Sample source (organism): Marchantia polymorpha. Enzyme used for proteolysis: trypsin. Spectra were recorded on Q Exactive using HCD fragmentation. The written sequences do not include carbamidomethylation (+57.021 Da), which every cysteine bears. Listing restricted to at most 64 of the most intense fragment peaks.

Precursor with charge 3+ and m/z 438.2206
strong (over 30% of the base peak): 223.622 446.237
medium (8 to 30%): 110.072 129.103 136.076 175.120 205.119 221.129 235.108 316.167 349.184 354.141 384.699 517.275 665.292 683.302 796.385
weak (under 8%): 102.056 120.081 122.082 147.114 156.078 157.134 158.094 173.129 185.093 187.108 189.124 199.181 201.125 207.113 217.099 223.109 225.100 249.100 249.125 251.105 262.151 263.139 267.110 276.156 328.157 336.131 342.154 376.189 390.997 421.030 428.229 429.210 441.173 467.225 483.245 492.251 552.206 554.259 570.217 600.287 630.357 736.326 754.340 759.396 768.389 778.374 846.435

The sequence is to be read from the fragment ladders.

The precursor's neutral mass is 1311.640 Da, given m/z 438.2206 and charge 3+.

y ladder, starting at 19.018 for water plus a proton, read from the C-terminus:
y1 175.120: +156.102 = R
y2 262.151: +87.031 = S
y3 349.184: +87.033 = S
y4 446.237: +97.053 = P
y5 517.275: +71.038 = A
y6 630.357: +113.082 = L/I
y7 759.396: +129.039 = E
y8 846.435: +87.039 = S
Final y -> MH+: 466.21 = a gap, left open

The b-ion series, read from the N-terminus, with a start of 1.007 (one proton):
b2 201.125: +200.118 = a gap that fits L/I + S, or T + V (order open)
b4 467.225: +266.100 = a gap that fits E + H (order open)
b5 554.259: +87.034 = S
b6 683.302: +129.043 = E
b7 796.385: +113.083 = L/I

That gives (200.118 Da)(266.100 Da)SELAPSSR; these steps do not settle the rest. Leu and Ile weigh the same, so both are written L.

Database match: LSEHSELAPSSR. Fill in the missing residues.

200.118 = LS (calculated 200.116)
266.100 = EH (calculated 266.102)
The whole peptide comes to 1311.642 Da, against 1311.640 measured.

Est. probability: 0.99
Peak assignments: 102.056 = imm E, 110.072 = imm H, 158.094 = y1-NH3, 173.129 = a2, 175.120 = y1, 185.093 = int PS, 201.125 = b2, 223.622 = y4++, 225.100 = int HS, 249.100 = int EH-H2O, 262.151 = y2, 267.110 = int EH, 336.131 = int SEH-H2O, 342.154 = b6++, 349.184 = y3, 354.141 = int SEH, 428.229 = y4-H2O, 429.210 = y4-NH3, 441.173 = int SEHS, 446.237 = y4, 467.225 = b4, 483.245 = y9-H2O++, 492.251 = y9++, 517.275 = y5, 554.259 = b5, 600.287 = y11++, 630.357 = y6, 665.292 = b6-H2O, 683.302 = b6, 759.396 = y7, 768.389 = a7, 778.374 = b7-H2O, 796.385 = b7, 846.435 = y8